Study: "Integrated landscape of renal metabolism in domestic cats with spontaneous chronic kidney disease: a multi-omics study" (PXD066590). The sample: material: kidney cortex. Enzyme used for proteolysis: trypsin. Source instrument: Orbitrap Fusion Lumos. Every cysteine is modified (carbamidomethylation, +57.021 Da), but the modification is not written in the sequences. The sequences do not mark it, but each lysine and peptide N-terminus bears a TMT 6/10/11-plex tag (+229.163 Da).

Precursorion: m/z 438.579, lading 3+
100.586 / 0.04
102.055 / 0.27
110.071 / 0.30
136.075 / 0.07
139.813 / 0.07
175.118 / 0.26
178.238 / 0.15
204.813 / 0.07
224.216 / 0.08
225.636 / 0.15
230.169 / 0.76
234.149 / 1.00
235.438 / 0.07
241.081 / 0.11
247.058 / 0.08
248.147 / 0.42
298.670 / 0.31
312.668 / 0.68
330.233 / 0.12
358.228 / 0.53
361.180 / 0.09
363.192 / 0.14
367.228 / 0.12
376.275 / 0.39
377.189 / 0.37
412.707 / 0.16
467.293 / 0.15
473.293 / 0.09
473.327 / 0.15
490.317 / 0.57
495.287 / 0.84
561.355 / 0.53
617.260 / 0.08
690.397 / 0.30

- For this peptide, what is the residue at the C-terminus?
  Lysine [K].

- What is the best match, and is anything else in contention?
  {"QHEEANK": "almost certain, 99%"}

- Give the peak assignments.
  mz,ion
376.28,y1
490.32,y2
561.36,y3
690.40,y4
358.23,b1
495.29,b2
248.15,b2++
312.67,b3++
377.19,b4++
412.71,b5++
473.29,y2-NH3
330.23,a1
467.29,a2
102.06,E immonium
110.07,H immonium
230.17,cleaved tag

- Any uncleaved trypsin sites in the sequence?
  No missed cleavages.

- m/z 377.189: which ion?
  What appears at m/z 377.189 is b4++, namely the first 4 residues (QHEE), charge 2+.

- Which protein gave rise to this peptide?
  PC4 and SFRS1-interacting protein (PSIP1, Q66T72), residues 449 to 455.